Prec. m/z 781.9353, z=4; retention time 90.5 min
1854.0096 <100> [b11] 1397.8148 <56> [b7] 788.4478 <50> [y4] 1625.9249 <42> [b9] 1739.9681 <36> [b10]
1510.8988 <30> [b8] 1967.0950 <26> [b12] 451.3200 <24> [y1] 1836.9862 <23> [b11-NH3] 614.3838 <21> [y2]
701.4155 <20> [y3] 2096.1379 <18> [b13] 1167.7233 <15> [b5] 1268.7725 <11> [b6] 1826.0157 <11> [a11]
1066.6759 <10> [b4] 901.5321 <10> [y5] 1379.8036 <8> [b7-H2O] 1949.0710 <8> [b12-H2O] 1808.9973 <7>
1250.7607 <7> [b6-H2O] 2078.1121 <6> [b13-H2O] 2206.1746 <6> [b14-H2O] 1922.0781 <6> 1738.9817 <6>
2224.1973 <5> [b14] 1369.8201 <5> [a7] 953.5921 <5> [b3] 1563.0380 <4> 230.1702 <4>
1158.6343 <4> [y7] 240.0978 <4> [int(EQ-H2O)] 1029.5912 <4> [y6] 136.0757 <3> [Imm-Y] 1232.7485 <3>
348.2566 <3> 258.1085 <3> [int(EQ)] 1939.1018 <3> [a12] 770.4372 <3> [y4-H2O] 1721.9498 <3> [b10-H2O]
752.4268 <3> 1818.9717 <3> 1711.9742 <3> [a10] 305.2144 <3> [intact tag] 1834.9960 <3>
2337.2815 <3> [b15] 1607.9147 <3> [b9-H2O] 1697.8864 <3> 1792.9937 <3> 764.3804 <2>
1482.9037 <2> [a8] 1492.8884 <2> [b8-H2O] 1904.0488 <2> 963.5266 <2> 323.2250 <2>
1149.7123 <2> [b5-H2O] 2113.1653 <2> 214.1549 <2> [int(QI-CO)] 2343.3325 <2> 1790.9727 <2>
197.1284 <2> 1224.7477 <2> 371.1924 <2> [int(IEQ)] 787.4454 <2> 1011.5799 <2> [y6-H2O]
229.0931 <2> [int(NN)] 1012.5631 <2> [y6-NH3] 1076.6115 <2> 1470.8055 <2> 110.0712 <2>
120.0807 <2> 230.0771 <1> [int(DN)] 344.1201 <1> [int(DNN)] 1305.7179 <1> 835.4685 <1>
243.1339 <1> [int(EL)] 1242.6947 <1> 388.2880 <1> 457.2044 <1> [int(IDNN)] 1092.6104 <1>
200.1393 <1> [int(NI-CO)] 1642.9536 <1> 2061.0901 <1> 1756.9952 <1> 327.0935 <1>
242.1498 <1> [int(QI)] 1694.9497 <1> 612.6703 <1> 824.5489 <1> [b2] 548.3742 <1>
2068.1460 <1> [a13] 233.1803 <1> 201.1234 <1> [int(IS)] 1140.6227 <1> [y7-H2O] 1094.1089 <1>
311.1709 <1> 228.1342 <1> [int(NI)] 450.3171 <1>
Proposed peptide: [+304.2071]-SK[+304.2071]ELTTEIDNNIEQISSYK[+304.2071] [99%]
Modifications: a TMTpro tag on the N-terminus, a TMTpro tag on K2 and a TMTpro tag on K19
Molecular formula: C118[13C]21H229N27[15N]6O46
Calculated mass: 3123.7121 Da
Explained intensity: 87%
Cleavages seen: 17 of 18
Protein: Keratin, type I cytoskeletal 10 (KRT10, P13645)
Residues whose order the peaks leave open: S1-K2

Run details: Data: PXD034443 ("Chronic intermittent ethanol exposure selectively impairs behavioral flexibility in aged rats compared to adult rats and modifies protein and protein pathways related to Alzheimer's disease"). Sample species: Rattus norvegicus. The sample: material: hippocampus; time: young adult (8 weeks old at start); tmt mix: ethanol gavage and water gavage rats; fraction: 1. Protease for the digest: trypsin. These spectra were measured on Q Exactive HF.